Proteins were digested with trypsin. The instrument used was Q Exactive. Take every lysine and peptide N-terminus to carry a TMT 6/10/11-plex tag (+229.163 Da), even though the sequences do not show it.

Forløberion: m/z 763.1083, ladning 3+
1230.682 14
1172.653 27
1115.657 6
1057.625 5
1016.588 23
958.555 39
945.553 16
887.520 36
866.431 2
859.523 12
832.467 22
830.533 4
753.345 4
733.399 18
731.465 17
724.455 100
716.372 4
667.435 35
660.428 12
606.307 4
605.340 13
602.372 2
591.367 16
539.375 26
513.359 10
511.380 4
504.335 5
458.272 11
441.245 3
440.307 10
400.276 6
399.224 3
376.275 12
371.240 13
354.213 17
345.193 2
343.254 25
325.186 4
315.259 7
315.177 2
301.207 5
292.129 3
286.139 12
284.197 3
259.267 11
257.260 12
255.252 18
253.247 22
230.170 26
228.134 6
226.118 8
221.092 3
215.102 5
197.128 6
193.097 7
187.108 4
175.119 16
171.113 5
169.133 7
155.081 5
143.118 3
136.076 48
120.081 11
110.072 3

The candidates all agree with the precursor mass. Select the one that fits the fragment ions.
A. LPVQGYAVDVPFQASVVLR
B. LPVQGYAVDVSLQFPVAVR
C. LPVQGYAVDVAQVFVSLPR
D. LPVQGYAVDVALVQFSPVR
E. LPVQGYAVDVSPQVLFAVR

(D)

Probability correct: 0.99
Peak annotations:
120.081 imm. F
136.076 imm. Y
143.118 AV-28 internal
169.133 PV-28 internal
171.113 AV internal
175.119 y1
187.108 VD-28 internal
193.097 GY-28 internal
197.128 PV internal
215.102 VD internal
221.092 GY internal
228.134 VQ internal
230.170 tag ion
284.197 VAL internal
286.139 AVD internal
292.129 GYA internal
315.259 a1
325.186 PVQ internal
343.254 b1
354.213 y3-17
371.240 y3
399.224 DVAL internal
440.307 b2
441.245 y4-17
458.272 y4
511.380 a3
539.375 b3
605.340 y5
667.435 b4
716.372 y6-17
724.455 b5
733.399 y6
832.467 y7
859.523 a6
887.520 b6
945.553 y8
958.555 b7
1016.588 y9
1057.625 b8
1115.657 y10
1172.653 b9
1230.682 y11